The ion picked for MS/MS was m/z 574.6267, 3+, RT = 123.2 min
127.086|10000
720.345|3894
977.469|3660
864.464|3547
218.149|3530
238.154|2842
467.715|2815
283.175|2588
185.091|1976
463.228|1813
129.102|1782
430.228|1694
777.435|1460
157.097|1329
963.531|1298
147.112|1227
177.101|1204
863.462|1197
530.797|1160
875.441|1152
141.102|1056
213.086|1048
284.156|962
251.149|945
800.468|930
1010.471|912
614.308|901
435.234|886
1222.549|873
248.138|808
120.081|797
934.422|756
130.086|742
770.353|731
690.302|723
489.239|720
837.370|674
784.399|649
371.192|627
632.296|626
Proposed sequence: (cam)-PKPDIHPTWYPDAK - tentative / PK(cam)PDIHPTWYPDAK - doubtful
Matched peaks under the best match: 127.086 (a1); 129.102 (y1-H2O); 130.086 (y1-NH3); 147.112 (y1); 185.091 (int(PD-CO)); 213.086 (int(PD)); 218.149 (y2); 251.149 (int(IH)); 283.175 (b2); 430.228 (y4); 463.228 (int(PDIH)); 489.239 (y8^2); 614.308 (y10^2); 720.345 (y12^2); 784.399 (y13^2); 977.469 (y8)

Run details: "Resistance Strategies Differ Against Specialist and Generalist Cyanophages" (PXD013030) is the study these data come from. Recorded for this sample: organism: Synechococcus; treatment: cyanophage infection. Enzyme: trypsin. Fragmentation was carried out by HCD, with Q Exactive as the instrument.